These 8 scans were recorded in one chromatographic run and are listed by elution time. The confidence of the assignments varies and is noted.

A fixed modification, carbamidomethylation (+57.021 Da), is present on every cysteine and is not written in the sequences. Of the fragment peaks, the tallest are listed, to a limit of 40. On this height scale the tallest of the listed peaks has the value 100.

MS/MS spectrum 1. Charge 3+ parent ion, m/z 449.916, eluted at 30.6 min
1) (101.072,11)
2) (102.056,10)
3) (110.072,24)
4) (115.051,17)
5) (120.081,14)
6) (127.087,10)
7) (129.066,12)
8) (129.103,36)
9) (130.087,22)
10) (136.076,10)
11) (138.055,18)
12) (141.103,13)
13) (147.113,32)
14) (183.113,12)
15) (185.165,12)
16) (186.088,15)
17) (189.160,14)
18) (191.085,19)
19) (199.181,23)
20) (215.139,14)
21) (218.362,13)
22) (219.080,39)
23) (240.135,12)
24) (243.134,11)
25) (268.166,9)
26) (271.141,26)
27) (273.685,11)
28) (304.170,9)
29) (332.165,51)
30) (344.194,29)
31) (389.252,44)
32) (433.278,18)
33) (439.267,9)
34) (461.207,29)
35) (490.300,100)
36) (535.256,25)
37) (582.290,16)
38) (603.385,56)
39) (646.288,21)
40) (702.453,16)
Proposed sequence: M[Oxidation]ALEGQVITK[GG]K
ID confidence: 0.99
Elemental formula: C57H102N16O19S
Peptide ends: one end was not made by the enzyme
Annotation: y1 (147.11), y2 (389.25), y3 (490.30), y4 (603.39), y5 (702.45), b2 (219.08), b3 (332.17), b4 (461.21), b6 (646.29), y1-H2O (129.10), y1-NH3 (130.09), b3-CH4SO (268.17), b6-CH4SO (582.29), a2 (191.09), a3 (304.17), internal GQ (186.09), internal IT (215.14), internal LE (243.13), internal TK[GG] (344.19), immonium Q (101.07), immonium E (102.06)

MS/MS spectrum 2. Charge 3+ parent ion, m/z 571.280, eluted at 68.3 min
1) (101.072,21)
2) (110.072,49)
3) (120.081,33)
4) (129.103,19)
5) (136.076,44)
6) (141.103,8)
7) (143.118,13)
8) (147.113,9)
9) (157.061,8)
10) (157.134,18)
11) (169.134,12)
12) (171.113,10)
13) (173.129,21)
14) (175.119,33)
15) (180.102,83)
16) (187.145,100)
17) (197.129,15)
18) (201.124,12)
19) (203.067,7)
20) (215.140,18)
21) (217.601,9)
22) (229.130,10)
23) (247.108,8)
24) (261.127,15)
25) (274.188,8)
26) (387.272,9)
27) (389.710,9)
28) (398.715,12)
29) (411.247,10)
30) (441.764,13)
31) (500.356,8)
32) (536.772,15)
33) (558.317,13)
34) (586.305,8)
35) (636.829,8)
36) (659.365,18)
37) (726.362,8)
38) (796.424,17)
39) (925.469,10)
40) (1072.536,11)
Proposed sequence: unknown

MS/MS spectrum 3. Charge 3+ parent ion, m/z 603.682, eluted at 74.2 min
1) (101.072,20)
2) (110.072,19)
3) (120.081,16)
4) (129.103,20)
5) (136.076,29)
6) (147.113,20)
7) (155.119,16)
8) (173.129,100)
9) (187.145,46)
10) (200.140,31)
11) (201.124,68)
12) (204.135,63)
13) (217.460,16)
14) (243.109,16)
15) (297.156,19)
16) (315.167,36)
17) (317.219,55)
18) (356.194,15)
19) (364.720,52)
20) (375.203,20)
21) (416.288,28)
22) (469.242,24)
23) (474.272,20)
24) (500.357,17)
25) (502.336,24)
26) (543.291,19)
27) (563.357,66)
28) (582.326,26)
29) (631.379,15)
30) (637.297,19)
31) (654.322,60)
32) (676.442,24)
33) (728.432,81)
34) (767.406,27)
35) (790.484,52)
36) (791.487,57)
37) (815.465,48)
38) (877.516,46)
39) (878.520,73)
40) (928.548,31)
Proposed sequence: NPSINQILLSPEK[GG]IK at M+1
ID confidence: 0.98
Elemental formula: C80H138N22O25
Annotation: y1 (147.11), y3 (502.34), y4 (631.38), y5 (728.43), y5++ (364.72), y6 (815.47), y7 (928.55), b6 (654.32), b7 (767.41), y1-H2O (129.10), b6-NH3 (637.30), internal SIN-H2O (297.16), internal SIN (315.17), internal INQ (356.19), internal PEK[GG] (469.24), internal PEK[GG]I (582.33), immonium Q (101.07)

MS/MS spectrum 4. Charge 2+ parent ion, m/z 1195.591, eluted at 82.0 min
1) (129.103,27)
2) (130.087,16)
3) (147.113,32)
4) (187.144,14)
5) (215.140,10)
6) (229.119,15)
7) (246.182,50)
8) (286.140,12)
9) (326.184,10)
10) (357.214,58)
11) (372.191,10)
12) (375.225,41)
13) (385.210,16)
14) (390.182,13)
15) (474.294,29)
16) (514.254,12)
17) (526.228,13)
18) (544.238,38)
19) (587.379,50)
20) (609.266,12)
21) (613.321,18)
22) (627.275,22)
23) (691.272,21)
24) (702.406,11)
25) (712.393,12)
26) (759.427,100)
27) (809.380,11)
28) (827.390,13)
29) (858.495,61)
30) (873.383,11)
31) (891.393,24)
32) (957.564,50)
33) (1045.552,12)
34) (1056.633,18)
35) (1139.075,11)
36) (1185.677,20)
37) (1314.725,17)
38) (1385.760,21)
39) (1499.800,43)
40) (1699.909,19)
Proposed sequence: N[Deamidated]GEK[GG]M[Oxidation]SINAEEVVVGDLVEVK
ID confidence: 0.90
Elemental formula: C100H168N26O39S
Annotation: y1 (147.11), y2 (246.18), y3 (375.23), y4 (474.29), y5 (587.38), y6 (702.41), y7 (759.43), y8 (858.50), y9 (957.56), y10 (1056.63), y11 (1185.68), y12 (1314.73), y13 (1385.76), y14 (1499.80), y16 (1699.91), b4 (544.24), b5 (691.27), b7 (891.39), y1-H2O (129.10), y1-NH3 (130.09), y3-H2O (357.21), b4-H2O (526.23), b5-CH4SO (627.28), b7-CH4SO (827.39), b7-H2O (873.38), internal EV (229.12), internal GDL (286.14), internal EK[GG] (372.19), internal VGDL (385.21), internal K[GG]M[Oxidation] (390.18)

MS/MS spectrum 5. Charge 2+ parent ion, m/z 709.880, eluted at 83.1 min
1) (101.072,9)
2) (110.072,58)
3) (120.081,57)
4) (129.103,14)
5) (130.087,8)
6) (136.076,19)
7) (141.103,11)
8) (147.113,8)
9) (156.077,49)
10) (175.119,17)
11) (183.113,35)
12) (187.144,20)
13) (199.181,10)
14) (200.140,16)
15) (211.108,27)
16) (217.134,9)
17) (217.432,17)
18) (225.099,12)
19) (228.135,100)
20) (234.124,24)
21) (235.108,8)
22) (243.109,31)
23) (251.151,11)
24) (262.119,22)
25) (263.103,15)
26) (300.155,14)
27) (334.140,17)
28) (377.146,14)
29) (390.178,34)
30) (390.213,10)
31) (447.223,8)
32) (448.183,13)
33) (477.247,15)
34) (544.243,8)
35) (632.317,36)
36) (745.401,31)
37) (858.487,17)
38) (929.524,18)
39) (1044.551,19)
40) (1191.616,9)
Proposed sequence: INFDALLK[GG]FSH
ID confidence: 0.90
Elemental formula: C66H99N17O18
Peptide ends: one end was not made by the enzyme
Annotation: y1 (156.08), y2 (243.11), y3 (390.18), y4 (632.32), y5 (745.40), y6 (858.49), y7 (929.52), y8 (1044.55), y9 (1191.62), b2 (228.14), y2-H2O (225.10), b2-NH3 (211.11), b5-NH3 (544.24), a2 (200.14), internal NF-CO (234.12), internal FS (235.11), internal NF (262.12), internal FD (263.10), internal DAL (300.16), internal FDA (334.14), internal NFD (377.15), internal K[GG]F (390.21), internal FDAL (447.22), internal NFDA (448.18), internal K[GG]FS (477.25), immonium H (110.07), immonium F (120.08)

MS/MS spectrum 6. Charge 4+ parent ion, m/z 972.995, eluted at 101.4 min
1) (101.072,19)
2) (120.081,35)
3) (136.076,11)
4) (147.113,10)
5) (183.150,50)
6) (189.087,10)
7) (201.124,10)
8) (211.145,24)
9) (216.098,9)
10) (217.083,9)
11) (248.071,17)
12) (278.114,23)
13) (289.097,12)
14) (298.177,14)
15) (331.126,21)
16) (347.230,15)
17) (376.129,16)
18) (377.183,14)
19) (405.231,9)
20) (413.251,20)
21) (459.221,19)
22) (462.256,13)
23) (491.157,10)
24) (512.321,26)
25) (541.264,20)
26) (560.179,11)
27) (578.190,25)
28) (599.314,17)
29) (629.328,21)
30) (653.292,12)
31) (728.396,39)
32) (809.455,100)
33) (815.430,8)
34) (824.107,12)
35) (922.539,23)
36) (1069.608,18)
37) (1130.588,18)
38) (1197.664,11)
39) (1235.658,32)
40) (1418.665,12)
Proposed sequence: SEK[GG]GLVSCQSDIPISQDGSLSFLQQFLPLHDSLK at M+1
ID confidence: 0.90
Elemental formula: C170H271N45O57S
Annotation: y1 (147.11), y3 (347.23), y4 (462.26), y5 (599.31), y7 (809.46), y7++ (405.23), y8 (922.54), y9 (1069.61), y10 (1197.66), y20++ (1130.59), y22++ (1235.66), y22+++ (824.11), b2 (217.08), b3 (459.22), b5 (629.33), b6 (728.40), b7 (815.43), b11++ (653.29), b12 (1418.67), a2 (189.09), internal IP-CO (183.15), internal IS (201.12), internal IP (211.15), internal QS (216.10), internal SC (248.07), internal CQ (289.10), internal PIS (298.18), internal QSD (331.13), internal SCQ (376.13), internal K[GG]GL (413.25), internal CQSD (491.16), internal K[GG]GLV (512.32), internal PISQD (541.26), immonium Q (101.07), immonium F (120.08)

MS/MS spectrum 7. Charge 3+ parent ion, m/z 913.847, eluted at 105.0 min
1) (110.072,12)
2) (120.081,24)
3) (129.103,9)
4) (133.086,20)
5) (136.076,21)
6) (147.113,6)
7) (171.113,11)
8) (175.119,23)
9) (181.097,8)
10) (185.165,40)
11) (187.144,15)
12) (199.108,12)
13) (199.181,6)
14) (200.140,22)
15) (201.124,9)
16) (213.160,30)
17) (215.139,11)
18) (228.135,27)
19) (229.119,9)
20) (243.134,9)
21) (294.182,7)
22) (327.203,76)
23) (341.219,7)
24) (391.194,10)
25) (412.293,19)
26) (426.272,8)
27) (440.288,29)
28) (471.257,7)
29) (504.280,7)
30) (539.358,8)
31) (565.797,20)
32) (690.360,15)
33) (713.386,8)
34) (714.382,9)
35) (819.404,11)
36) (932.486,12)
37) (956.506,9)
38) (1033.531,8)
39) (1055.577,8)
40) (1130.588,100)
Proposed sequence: VINIVGSVK[GG]EVELIPTLEWLSER at M+2
ID confidence: 0.99
Elemental formula: C124H205N31O38
Annotation: y1 (175.12), y3 (391.19), y4 (504.28), y5 (690.36), y6 (819.40), y7 (932.49), y8 (1033.53), y9 (1130.59), y9++ (565.80), b2 (213.16), b3 (327.20), b4 (440.29), b5 (539.36), a2 (185.17), a4 (412.29), internal PT-CO (171.11), internal PT-H2O (181.10), internal TL-CO (187.14), internal PT (199.11), internal IN-CO (200.14), internal LS (201.12), internal TL (215.14), internal IN (228.14), internal EV (229.12), internal EL (243.13), internal INI (341.22), internal VK[GG]E (471.26)

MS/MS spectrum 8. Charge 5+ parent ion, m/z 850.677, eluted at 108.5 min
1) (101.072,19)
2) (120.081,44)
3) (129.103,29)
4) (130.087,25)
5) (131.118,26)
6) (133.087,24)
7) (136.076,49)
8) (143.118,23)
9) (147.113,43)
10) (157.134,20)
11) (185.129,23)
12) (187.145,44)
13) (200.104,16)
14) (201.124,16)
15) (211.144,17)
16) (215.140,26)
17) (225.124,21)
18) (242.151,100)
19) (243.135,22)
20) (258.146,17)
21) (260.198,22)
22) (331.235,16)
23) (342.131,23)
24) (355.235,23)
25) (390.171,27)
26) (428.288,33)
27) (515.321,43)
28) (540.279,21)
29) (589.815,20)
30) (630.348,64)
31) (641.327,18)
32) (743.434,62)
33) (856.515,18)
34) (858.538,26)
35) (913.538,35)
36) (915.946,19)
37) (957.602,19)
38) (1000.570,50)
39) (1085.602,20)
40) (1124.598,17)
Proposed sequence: LQLN[Deamidated]GNLQLELAQVLAQERPK[GG]LPEDPLLSGLLDSPALK
ID confidence: 0.70
Also possible: LQLNGN[Deamidated]LQLELAQVLAQERPK[GG]LPEDPLLSGLLDSPALK, probability 0.15
Annotation, taking the likeliest candidate: y1 (147.11), y2 (260.20), y3 (331.24), y4 (428.29), y5 (515.32), y6 (630.35), y7 (743.43), y8 (856.52), y9 (913.54), y10 (1000.57), y29+++ (1085.60), b2 (242.15), b3 (355.24), b6 (641.33), b10 (1124.60), y1-H2O (129.10), y1-NH3 (130.09), b2-NH3 (225.12), internal LA-CO (157.13), internal LA (185.13), internal AQ (200.10), internal LS (201.12), internal LP (211.14), internal LE-CO (215.14), internal LE (243.14), internal LSG (258.15), internal PED (342.13), immonium Q (101.07)

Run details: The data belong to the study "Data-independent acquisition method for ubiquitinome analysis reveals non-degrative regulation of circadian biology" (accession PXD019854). The sample under study is from Homo sapiens. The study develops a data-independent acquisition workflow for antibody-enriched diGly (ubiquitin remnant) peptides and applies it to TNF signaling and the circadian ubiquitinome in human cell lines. Conditions of this sample: strain: U2OS; material: cells; treatment: MG132 (proteasome inhibitor); dose: 10 µM; time: 4 h; medium: DMEM with 10% fetal bovine serum; extract: diGly (K-ε-GG) antibody enrichment; fraction: pool P2. Proteolysis was carried out with trypsin. These are HCD spectra acquired on Q Exactive.